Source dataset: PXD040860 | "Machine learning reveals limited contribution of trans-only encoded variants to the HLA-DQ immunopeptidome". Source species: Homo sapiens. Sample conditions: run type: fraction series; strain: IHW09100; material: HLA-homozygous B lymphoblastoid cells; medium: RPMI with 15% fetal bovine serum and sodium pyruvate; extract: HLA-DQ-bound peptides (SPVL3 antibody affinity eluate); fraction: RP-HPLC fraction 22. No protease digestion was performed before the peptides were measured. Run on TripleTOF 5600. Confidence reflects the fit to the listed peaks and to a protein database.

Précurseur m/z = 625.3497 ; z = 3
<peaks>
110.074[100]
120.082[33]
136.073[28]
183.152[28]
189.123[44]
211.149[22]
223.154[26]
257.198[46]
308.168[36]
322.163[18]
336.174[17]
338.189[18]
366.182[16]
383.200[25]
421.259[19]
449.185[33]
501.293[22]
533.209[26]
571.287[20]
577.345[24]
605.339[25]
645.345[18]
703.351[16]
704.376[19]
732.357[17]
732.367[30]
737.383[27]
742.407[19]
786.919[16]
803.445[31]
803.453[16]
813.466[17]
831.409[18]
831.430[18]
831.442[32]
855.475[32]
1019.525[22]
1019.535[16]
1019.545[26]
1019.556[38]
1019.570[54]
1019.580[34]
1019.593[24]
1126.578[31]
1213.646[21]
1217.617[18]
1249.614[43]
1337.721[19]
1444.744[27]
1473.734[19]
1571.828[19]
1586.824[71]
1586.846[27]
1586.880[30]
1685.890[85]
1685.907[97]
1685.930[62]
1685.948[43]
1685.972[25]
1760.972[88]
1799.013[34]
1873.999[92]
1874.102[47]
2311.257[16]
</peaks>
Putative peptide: LPSHLGLHPERVSYVLG - 0.90
PTMs: none
Formula: C86H136N24O23
Calculated monoisotopic mass: 1873.0210 Da
Matched intensity: 34%
Cleavages seen: 7 of 16
Protein: Disintegrin and metalloproteinase domain-containing protein 8 (ADAM8, P78325)
Organism: Homo sapiens
Measured neutral mass: 1873.027 Da
Annotation:
  110.074 imm. H
  136.073 imm. Y
  183.152 a2
  189.123 y2
  211.149 b2
  308.168 int(HLG)
  383.200 int(PER)
  421.259 int(HLGL)
  577.345 a6
  605.339 b6
  732.367 int(PERVSY)
  855.475 b8
  1019.556 y9
  1586.846 b14
  1685.907 b15
  1760.972 y16
  1799.013 b16